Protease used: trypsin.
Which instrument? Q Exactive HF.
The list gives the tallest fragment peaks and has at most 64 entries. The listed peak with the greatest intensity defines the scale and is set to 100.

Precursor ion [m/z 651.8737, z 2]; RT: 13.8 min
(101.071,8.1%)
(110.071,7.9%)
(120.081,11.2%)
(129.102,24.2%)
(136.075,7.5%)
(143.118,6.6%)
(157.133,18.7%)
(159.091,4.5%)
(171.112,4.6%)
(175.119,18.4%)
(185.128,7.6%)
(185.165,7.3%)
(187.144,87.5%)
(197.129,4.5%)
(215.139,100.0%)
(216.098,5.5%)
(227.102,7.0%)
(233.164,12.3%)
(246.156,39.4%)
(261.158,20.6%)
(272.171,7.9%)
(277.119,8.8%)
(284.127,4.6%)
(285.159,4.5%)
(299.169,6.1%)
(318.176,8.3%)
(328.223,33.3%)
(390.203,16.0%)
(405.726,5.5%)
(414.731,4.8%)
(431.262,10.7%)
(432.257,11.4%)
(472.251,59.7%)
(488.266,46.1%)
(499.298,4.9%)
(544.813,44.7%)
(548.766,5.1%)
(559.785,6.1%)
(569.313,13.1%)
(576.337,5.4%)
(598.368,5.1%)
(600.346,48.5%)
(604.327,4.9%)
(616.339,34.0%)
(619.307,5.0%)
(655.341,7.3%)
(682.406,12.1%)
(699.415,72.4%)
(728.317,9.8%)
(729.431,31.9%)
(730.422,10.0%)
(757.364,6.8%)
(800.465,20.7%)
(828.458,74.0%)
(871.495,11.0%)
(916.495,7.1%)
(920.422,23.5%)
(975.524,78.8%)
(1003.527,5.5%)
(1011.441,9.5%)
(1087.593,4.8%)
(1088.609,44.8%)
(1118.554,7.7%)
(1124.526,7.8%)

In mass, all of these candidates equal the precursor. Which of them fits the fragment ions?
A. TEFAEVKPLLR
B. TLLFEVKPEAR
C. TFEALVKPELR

B - TLLFEVKPEAR. How many b and y ions match? 1 for A, 13 for B and 1 for C.

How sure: 99%
Assignments: imm(F) (120.081) | y1 (175.119) | a2 (187.144) | b2-H2O (197.129) | b2 (215.139) | int PE (227.102) | int LF-CO (233.164) | y2 (246.156) | int LF (261.158) | int FE (277.119) | b3 (328.223) | int LFE (390.203) | y7-H2O(2+) (405.726) | y7(2+) (414.731) | y4 (472.251) | y8(2+) (488.266) | y9(2+) (544.813) | y5 (600.346) | y6 (699.415) | y7 (828.458) | y8 (975.524) | y9 (1088.609)
Further peaks fit a co-eluting peptide: ALDSSFLHGVTR, charge 2, m/z 651.84; its peaks: b2 (185.128) | y4 (432.257) | y5 (569.313) | y8 (916.495) | y9 (1003.527) | y10 (1118.554)